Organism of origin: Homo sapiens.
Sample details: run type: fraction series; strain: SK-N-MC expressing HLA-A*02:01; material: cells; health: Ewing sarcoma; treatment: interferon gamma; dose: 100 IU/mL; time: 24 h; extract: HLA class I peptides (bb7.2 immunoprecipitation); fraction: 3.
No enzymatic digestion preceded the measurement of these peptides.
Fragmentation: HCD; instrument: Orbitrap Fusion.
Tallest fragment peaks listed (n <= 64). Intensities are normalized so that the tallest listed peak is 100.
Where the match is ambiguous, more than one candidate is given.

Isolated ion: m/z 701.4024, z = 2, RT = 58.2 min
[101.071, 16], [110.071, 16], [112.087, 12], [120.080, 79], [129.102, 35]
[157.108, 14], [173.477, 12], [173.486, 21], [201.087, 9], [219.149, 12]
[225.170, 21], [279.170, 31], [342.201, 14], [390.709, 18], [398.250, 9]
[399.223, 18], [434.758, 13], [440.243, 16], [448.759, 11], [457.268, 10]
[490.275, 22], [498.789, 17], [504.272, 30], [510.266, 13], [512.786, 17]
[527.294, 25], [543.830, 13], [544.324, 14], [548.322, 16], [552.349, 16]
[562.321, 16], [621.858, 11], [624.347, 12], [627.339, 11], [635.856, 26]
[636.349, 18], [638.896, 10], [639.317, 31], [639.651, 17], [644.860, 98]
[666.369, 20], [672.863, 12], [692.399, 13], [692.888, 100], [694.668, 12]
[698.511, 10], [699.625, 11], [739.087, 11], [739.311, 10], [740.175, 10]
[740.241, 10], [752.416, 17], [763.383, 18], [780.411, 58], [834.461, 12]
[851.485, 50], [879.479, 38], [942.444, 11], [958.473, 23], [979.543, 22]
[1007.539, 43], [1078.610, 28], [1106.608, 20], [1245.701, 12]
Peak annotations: 279.170 [y2 +FL] | 1245.701 [y10] | 398.250 [b3 +RLQ] | 527.294 [b4 +E] | 342.201 [b5++ +R] | 399.223 [b6++ +N] | 448.759 [b7++ +V] | 512.786 [b8++ +Q] | 562.321 [b9++ +V] | 635.856 [b10++ +F] | 510.266 [b4-NH3] | 666.369 [b5-NH3] | 780.411 [b6-NH3] | 390.709 [b6-NH3++] | 879.479 [b7-NH3] | 440.243 [b7-NH3++] | 1007.539 [b8-NH3] | 504.272 [b8-NH3++] | 1106.608 [b9-NH3] | 627.339 [b10-NH3++] | 692.399 [p-H2O++] | 692.888 [p-NH3++] | 101.071 [Q immonium] | 112.087 [R-NH3 immonium] | 120.080 [F immonium]
Leading candidate: RLQERNVQVFL
Probability correct: 0.99
Formula: C62H104N20O17 | Theoretical neutral mass: 1400.7888 Da | Precursor error: +1.0 ppm | Protein match: Phosphoserine phosphatase (PSPH, P78330) | Residues: 97-107 | Measured neutral mass: 1400.790 Da